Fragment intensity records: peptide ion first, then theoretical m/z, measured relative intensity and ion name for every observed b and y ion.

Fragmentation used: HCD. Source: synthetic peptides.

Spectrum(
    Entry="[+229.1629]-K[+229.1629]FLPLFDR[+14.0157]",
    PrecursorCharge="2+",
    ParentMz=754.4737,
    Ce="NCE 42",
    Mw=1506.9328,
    peak_mz=[189.135,304.162,451.230,472.820,529.362,587.428,660.410,661.367,734.497,774.451,847.581,921.519,1057.717,1319.813],
    i=[100,6,5,5,14,32,7,13,22,4,20,10,3,9],
    ann=["y1","y2","y3","b4++","b5++","b1","b7++","y5","b2","y6","b3","y7","b5","b7"]
)

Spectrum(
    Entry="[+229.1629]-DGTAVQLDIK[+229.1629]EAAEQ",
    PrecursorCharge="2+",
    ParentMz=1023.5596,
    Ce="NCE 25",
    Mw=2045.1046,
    peak_mz=[345.197,402.219,503.266,574.303,673.372,750.445,801.430,814.967,850.485,886.004,904.494,914.514,950.525,1017.578,1029.541,1132.605,1142.625,1245.689,1373.747,1472.816,1543.853,1701.922],
    i=[100,2,5,5,14,13,7,25,25,34,9,6,81,34,34,5,5,4,8,3,2,28],
    ann=["b1","b2","b3","b4","b5","b10++","b6","b11++","b12++","b13++","y6","b7","b14++","y7","b8","y8","b9","y9","y10","y11","y12","y14"]
)

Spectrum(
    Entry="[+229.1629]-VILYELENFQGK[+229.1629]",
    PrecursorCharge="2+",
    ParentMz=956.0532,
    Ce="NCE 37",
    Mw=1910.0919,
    peak_mz=[329.239,376.276,433.297,442.323,555.407,561.356,708.424,718.470,822.467,847.513,951.510,960.597,1064.594,1089.639,1193.636,1203.682,1350.751,1356.700,1469.784,1478.809,1582.868],
    i=[100,19,45,79,54,23,15,20,17,28,12,9,11,9,9,6,3,10,7,2,5],
    ann=["b1","y1","y2","b2","b3","y3","y4","b4","y5","b5","y6","b6","y7","b7","y8","b8","b9","y9","y10","b10","y11"]
)

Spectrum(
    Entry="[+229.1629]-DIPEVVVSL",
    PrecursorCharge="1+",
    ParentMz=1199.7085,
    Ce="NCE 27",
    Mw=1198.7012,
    peak_mz=[345.197,458.281,555.334,684.377,742.435,783.445,855.519,882.513,981.582,1068.614],
    i=[20,84,4,33,23,70,5,100,96,32],
    ann=["b1","b2","b3","b4","y7","b5","y8","b6","b7","b8"]
)